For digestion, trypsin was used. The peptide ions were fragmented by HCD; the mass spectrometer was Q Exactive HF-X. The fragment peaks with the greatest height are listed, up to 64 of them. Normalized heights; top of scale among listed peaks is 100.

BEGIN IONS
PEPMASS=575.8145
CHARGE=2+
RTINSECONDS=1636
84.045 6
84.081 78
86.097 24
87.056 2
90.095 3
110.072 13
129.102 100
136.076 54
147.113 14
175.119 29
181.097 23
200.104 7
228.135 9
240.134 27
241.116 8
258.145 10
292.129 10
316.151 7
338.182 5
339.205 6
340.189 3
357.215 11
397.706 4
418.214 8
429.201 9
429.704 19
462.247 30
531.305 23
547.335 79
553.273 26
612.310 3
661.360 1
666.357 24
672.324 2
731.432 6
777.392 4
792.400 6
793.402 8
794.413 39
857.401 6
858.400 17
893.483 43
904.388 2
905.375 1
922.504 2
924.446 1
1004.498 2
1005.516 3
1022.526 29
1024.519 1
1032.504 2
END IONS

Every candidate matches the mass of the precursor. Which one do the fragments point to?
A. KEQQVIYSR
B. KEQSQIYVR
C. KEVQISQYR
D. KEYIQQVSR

C, KEVQISQYR.

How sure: 99%
Interpreted peaks: 84.045 is E-H2O immonium, 84.081 is K-NH3 immonium, 86.097 is L/I immonium, 136.076 is Y immonium, 175.119 is y1, 228.135 is VQ internal, 240.134 is b2-H2O, 241.116 is b2-NH3, 258.145 is b2, 292.129 is QY internal, 338.182 is y2, 339.205 is b3-H2O, 340.189 is b3-NH3, 357.215 is b3, 553.273 is y4, 666.357 is y5, 777.392 is y6-NH3, 794.413 is y6, 893.483 is y7, 1022.526 is y8